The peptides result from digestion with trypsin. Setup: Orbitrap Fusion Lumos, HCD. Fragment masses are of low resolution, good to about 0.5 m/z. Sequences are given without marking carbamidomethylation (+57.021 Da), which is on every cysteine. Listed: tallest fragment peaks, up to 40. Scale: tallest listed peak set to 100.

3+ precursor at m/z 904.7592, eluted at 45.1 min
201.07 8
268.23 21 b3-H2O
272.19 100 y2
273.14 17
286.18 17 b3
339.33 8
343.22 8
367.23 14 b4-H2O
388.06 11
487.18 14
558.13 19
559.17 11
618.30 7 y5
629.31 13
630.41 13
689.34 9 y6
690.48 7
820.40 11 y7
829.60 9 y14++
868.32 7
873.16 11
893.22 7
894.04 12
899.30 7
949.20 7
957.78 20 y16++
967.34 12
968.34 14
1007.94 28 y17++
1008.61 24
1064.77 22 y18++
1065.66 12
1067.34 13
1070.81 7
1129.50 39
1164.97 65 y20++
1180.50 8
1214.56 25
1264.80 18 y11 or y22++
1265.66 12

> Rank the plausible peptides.
- ALTVAELTQQMFDAKNMMAACDPR	99%

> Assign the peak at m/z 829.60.
The peak at m/z 829.60 comes from y14++, that is, the last 14 residues (MFDAKNMMAACDPR), charge 2+.

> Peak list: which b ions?
b3.